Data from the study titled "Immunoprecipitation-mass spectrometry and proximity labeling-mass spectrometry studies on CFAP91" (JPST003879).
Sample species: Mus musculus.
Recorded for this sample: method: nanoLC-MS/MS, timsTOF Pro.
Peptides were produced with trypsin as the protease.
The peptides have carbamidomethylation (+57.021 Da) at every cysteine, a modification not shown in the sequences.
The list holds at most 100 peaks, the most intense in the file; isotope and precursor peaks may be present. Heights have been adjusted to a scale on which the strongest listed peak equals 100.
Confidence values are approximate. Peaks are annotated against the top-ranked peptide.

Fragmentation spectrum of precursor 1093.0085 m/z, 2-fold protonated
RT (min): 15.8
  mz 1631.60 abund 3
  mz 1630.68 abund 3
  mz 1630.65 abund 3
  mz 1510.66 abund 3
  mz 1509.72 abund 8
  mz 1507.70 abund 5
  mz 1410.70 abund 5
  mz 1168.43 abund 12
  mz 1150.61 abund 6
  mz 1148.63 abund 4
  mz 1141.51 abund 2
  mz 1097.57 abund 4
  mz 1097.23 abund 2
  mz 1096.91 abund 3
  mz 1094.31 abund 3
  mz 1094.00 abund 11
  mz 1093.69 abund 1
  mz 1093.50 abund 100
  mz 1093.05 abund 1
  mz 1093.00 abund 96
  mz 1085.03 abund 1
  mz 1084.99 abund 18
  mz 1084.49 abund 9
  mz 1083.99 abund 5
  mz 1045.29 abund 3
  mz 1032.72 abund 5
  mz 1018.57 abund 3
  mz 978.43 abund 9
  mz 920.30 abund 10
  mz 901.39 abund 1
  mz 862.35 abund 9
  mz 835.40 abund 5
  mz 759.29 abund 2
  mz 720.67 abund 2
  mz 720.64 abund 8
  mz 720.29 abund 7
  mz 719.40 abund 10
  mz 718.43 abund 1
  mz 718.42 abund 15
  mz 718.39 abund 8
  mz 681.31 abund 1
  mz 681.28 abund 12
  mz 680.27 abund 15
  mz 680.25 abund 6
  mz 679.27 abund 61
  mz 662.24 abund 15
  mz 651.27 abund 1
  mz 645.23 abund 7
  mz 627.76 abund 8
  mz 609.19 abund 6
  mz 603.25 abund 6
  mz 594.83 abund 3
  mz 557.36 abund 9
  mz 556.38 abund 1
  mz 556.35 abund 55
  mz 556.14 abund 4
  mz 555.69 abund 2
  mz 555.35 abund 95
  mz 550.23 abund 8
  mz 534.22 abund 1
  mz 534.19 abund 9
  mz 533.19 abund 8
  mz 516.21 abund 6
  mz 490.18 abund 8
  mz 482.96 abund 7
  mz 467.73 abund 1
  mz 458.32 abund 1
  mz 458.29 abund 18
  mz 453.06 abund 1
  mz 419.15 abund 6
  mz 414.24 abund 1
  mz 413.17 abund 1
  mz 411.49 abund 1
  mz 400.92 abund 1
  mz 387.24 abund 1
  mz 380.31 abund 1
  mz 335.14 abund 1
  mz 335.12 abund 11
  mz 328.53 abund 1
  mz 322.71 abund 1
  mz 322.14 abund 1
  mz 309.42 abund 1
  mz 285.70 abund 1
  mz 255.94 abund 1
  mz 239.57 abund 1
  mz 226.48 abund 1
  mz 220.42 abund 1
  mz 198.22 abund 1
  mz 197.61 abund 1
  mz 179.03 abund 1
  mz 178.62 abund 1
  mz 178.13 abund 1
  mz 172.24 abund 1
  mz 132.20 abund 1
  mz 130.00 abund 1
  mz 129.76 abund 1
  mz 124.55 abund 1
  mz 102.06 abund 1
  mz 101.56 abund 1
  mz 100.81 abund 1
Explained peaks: y4+ (458.29); b5+ (516.21); y5+ (555.35); y5+ iso1 (556.35); a6+ (651.27); b6-NH3+ (662.24); b6+ (679.27); b6+ iso1 (680.27); y6+ (718.42); b7-NH3+ (759.29); y13++ (835.40); parent-H2O++ (1083.99); parent-NH3++ (1084.49); parent-NH3++ iso1 (1084.99); parent++ (1093.00); parent++ iso1 (1093.50); parent++ iso2 (1094.00); y9+ (1148.63); b10+ (1168.43); b13+ (1630.68)
ID: TDQGNYPTCMIWYPPLTK
Confidence: 90%
Runners-up: none
PTMs: only the fixed ones; Calculated monoisotopic mass: 2184.0020 Da; Precursor mass error: +0.2 ppm; Protein: Cilia- and flagella-associated protein 251 (Cfap251, E9Q743); Position in protein: 940-957; Taxon: Mus musculus; Neutral mass: 2184.002 Da